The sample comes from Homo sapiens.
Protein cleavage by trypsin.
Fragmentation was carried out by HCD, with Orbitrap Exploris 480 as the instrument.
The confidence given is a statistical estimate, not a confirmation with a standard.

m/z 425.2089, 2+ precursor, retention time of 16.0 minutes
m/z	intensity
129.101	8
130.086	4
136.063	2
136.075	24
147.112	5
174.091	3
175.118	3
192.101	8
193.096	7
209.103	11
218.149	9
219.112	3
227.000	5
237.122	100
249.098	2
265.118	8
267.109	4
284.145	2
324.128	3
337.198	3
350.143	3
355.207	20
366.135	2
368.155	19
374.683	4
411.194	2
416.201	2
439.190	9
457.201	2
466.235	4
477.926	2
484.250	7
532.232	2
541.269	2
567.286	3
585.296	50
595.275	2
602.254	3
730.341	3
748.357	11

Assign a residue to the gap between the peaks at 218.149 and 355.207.
The residue mass of histidine (H) is 137.059, which matches the gap of 137.058.

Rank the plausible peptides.
TYTEHAK
Chance of being right: 0.99

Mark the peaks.
y1-H2O (129.101) | y1-NH3 (130.086) | immonium Y (136.075) | y1 (147.112) | int. HA (209.103) | y2 (218.149) | a2 (237.122) | int. EH-H2O (249.098) | b2 (265.118) | int. EH (267.109) | y5-H2O²⁺ (284.145) | y3-H2O (337.198) | int. TEH-H2O (350.143) | y3 (355.207) | int. TEH (368.155) | y6²⁺ (374.683) | precursor-H2O²⁺ (416.201) | int. TEHA (439.190) | y4-H2O (466.235) | y4 (484.250) | y5-H2O (567.286) | y5 (585.296) | y6 (748.357)

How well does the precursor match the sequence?
+0.5 ppm, based on a calculated m/z of 425.2087.

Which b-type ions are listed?
b2.